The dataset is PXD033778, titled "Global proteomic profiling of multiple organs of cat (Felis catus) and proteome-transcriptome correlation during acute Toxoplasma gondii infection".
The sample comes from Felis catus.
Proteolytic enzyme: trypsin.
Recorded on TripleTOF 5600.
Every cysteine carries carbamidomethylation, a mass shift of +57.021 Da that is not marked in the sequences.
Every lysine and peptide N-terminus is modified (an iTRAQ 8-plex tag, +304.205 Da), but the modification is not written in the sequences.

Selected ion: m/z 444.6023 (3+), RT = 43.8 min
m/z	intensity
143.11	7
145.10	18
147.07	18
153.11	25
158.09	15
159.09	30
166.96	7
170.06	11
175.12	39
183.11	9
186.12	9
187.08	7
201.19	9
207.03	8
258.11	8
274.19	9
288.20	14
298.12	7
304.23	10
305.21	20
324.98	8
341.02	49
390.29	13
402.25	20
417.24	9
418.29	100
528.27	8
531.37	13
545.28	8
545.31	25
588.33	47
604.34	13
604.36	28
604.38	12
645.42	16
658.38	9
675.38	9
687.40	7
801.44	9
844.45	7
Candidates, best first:
1. LLNVWQVR (90%)
PTMs: only the fixed ones | Formula: C55[13C]7H102N17[15N]O14 | Calculated monoisotopic mass: 1330.8028 Da | Precursor mass error: -13.3 ppm | Protein: Small-subunit processome Utp12 domain-containing protein (WDR43, A0ABI7WQP9) | Position in protein: 245-252 | Observed mass: 1330.785 Da
Fragment annotation: 158.09 is y1-NH3+, 159.09 is Imm-W, 175.12 is y1+, 274.19 is y2+, 305.21 is cleaved tag, 402.25 is y3+, 418.29 is b1+, 531.37 is b2+, 588.33 is y4+, 645.42 is b3+, 687.40 is y5+, 801.44 is y6+